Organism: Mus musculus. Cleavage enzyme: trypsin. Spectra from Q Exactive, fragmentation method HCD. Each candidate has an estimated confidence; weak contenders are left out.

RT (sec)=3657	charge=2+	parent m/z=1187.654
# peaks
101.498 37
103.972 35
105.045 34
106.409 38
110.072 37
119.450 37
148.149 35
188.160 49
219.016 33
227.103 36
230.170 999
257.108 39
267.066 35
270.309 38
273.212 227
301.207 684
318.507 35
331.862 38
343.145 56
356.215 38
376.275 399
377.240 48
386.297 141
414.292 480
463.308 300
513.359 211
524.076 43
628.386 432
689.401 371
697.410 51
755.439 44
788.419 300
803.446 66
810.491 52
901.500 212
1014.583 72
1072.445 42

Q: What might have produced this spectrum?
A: [+229.1629]-AIVDC[+57.0215]IISIVEENPESK[+229.1629] - firm

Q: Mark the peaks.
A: cleaved tag = 230.170, b(1) = 301.207, b(2) = 414.292, b(4) = 628.386, y(1) = 376.275, y(4) = 689.401, y(2) = 463.308, b(5) = 788.419, a(1) = 273.212, b(6) = 901.500, b(3) = 513.359, a(2) = 386.297, b(7) = 1014.583, y(5) = 803.446, internal PE = 227.103

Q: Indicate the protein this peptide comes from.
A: Coatomer subunit gamma-2 (Copg2, Q9QXK3), residues 416 to 432.

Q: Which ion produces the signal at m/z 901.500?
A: The ion at m/z 901.500 is b(6), corresponding to the first 6 residues (AIVDCI), charge 1+.

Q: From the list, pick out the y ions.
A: y1, y2, y4 and y5.

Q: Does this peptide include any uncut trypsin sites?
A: None were missed.